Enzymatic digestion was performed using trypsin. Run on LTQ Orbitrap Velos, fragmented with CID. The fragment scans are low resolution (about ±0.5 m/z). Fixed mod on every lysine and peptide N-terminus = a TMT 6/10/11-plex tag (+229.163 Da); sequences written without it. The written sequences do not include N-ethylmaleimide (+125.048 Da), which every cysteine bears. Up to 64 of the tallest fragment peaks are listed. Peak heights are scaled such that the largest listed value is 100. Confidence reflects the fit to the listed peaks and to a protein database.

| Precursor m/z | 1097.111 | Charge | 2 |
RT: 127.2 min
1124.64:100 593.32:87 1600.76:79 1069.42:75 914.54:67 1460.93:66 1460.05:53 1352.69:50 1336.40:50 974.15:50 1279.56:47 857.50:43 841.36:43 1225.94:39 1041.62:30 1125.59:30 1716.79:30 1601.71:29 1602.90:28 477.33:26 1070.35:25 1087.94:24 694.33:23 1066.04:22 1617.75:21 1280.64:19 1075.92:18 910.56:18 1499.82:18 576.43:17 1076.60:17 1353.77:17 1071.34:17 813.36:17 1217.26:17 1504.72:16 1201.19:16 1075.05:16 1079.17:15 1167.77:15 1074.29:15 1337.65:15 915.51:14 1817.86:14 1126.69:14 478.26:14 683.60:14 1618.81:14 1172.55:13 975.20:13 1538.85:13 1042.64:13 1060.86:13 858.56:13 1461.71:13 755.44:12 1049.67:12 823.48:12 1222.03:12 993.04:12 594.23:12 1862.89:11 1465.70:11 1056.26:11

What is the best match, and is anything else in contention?
TFDTFCPLGPALVTK
Probability correct: 0.99

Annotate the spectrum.
y2: 477.33
b2: 478.26
y3: 576.43
b3: 593.32
b3 M+1: 594.23
b4: 694.33
a5: 813.36
b5-18: 823.48
b5: 841.36
y6: 857.50
y7: 914.54
y7 M+1: 915.51
b6: 1069.42
b6 M+1: 1070.35
precursor-18(2+): 1087.94
y9: 1124.64
y9 M+1: 1125.59
b8: 1279.56
b8 M+1: 1280.64
y10: 1352.69
y10 M+1: 1353.77
y11: 1499.82
b11: 1504.72
y12: 1600.76
y12 M+1: 1601.71
b12: 1617.75
b12 M+1: 1618.81
b13: 1716.79
b14: 1817.86
y14: 1862.89